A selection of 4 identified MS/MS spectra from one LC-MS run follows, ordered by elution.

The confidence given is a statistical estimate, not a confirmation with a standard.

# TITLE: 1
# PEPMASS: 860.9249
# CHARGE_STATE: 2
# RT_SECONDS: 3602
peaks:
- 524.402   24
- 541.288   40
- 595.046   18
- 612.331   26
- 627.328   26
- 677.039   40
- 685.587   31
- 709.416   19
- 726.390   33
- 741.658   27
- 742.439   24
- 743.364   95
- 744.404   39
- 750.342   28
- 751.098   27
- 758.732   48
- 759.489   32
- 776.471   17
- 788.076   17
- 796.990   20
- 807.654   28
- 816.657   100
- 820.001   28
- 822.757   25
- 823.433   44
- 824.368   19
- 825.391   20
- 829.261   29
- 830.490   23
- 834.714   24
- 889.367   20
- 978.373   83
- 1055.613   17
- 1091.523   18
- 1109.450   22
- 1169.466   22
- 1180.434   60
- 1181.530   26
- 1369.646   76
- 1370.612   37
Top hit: AKNQVAMNPTNTVFDA [highly likely]
PTMs: none
Error: +5.9 ppm
Explained intensity: 23%
Protein's organism: Homo sapiens
Fragment annotation: 541.288 (b5+) | 612.331 (b6+) | 743.364 (b7+) | 750.342 (b14-NH3++) | 825.391 (y15++) | 1109.450 (y10+) | 1369.646 (b13+)

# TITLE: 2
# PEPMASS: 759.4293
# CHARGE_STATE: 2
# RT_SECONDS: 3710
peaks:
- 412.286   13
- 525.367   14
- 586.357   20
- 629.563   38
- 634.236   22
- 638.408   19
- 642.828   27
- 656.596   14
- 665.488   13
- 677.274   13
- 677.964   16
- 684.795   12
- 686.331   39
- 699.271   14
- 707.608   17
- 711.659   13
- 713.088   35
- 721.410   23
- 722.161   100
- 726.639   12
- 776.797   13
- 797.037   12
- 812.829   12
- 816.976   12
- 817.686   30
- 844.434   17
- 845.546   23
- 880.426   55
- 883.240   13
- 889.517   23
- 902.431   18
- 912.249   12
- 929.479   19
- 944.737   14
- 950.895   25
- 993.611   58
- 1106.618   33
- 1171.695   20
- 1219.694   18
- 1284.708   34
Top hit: AQVIILNHPGQISAG [highly likely]
PTMs: none
Error: +5.2 ppm
Explained intensity: 22%
Fragment annotation: 638.408 (b6+) | 880.426 (y9+) | 889.517 (b8+) | 1106.618 (y11+) | 1171.695 (b11+) | 1219.694 (y12+) | 1284.708 (b12+)

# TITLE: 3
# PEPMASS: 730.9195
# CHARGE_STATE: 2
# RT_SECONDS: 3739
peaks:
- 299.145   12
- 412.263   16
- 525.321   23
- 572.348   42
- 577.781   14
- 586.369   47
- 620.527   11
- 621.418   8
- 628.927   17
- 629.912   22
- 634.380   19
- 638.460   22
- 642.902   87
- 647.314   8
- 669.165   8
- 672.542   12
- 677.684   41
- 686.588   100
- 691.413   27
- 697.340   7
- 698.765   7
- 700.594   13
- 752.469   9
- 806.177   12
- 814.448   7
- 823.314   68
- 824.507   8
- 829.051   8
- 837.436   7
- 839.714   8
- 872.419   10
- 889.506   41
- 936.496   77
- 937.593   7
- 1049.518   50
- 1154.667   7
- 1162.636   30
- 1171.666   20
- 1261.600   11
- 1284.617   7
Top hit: AQVIILNHPGQISA [highly likely]
PTMs: none
Error: +6.7 ppm
Explained intensity: 26%
Fragment annotation: 412.263 (b4+) | 525.321 (b5+) | 621.418 (b6-NH3+) | 634.380 (b12-NH3++) | 752.469 (b7+) | 889.506 (b8+) | 936.496 (y9+) | 1154.667 (b11-NH3+) | 1162.636 (y11+) | 1171.666 (b11+)

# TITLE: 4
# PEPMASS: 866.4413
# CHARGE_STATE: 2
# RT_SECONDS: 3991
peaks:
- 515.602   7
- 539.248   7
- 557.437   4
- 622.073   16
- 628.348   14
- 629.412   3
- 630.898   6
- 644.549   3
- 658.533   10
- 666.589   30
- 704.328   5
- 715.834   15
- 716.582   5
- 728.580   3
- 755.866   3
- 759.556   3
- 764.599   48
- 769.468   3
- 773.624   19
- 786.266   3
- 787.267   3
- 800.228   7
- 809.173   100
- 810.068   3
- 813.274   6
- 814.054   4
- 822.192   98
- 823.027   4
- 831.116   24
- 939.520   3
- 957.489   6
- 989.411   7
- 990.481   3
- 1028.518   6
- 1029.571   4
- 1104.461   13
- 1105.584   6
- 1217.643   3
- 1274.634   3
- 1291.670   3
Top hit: DVGEFRAVTELGRPDA [highly likely]
PTMs: none
Error: +5.4 ppm
Explained intensity: 8%
Protein's organism: Homo sapiens
Fragment annotation: 628.348 (y6+) | 704.328 (b6+) | 755.866 (b14-NH3++) | 939.520 (y9-H2O+) | 957.489 (y9+) | 1028.518 (y10+) | 1217.643 (b11+) | 1274.634 (b12+)

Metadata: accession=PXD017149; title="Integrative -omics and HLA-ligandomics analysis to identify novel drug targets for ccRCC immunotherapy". Organism(s): Homo sapiens. Sample conditions: material: tumor tissue; clinical group: clear cell renal cell carcinoma. These are peptides measured without any protease digest. Measured on LTQ Orbitrap (CID).